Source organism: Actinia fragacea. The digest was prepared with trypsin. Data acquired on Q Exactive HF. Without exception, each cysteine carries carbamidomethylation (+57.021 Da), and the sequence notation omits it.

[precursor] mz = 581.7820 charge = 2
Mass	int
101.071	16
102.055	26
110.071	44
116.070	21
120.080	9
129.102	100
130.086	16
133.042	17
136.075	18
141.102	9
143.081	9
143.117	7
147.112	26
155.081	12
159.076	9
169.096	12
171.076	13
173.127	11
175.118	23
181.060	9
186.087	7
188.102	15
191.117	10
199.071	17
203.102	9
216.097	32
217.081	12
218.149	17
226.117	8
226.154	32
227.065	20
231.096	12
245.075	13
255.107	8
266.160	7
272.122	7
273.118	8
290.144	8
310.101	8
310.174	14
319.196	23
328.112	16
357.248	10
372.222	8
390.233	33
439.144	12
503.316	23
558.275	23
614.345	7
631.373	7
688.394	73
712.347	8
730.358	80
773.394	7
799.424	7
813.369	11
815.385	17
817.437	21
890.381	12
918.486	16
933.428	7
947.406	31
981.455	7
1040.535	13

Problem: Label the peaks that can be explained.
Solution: 147.112 (y1); 218.149 (y2); 319.196 (y3); 390.233 (y4); 503.316 (y5); 631.373 (y6); 688.394 (y7); 817.437 (y8); 918.486 (y9); 245.075 (b2); 129.102 (y1-H2O); 130.086 (y1-NH3); 372.222 (y4-H2O); 614.345 (y6-NH3); 799.424 (y8-H2O); 227.065 (b2-H2O); 328.112 (b3-H2O); 102.055 (a1); 217.081 (a2); 101.071 (immonium Q)

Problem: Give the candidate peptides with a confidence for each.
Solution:
* EDTEGQIATAK (prob. 0.99)

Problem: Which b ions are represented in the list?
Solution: b2.

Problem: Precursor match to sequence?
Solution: We calculate m/z 581.7829, so the error is -1.6 ppm.